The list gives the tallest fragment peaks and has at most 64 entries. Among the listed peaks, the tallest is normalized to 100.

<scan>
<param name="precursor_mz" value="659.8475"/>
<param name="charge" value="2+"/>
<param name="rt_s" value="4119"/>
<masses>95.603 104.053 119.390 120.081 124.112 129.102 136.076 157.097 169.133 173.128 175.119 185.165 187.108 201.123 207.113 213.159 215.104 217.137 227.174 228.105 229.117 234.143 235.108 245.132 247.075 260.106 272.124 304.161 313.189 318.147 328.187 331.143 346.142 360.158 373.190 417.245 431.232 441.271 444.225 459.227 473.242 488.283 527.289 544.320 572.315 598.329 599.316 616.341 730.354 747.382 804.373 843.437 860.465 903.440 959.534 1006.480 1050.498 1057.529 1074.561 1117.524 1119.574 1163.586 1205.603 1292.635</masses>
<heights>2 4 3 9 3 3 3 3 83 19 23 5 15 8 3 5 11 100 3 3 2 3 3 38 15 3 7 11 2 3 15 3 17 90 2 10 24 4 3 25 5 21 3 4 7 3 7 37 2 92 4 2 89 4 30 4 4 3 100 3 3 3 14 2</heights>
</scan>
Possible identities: {"LMDVLMQAIER": "very high"}
Formula: C56H99N15O17S2; Monoisotopic mass: 1317.6785 Da; Error: +1.5 ppm; Matched intensity: 81%; Order not fixed by the main ion series: none
Peak identities:
175.119,y1
304.161,y2
417.245,y3
488.283,y4
616.341,y5
747.382,y6
860.465,y7
959.534,y8
1074.561,y9
1205.603,y10
245.132,b2
360.158,b3
459.227,b4
572.315,b5
598.329,y5-H2O
599.316,y5-NH3
730.354,y6-NH3
843.437,y7-NH3
1057.529,y9-NH3
217.137,a2
431.232,a4
544.320,a5
185.165,VL-CO internal
187.108,DV-CO internal
213.159,VL internal
215.104,DV internal
247.075,MD internal
260.106,MQ internal
313.189,QAI internal
328.187,DVL internal
331.143,MQA internal
346.142,MDV internal
373.190,LMQ internal
444.225,LMQA internal
104.053,Imm-M
Probably co-isolated: VGDVAFVELFVDDSDKPK (3+), giving b2 157.097, b3 272.124, y7 804.373, y8 903.440, y11 1292.635

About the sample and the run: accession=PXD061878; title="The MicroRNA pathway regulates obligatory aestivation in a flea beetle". Species sampled: Psylliodes chrysocephalus. Digestion protease: trypsin. Fragmentation by HCD; spectra measured on Q Exactive.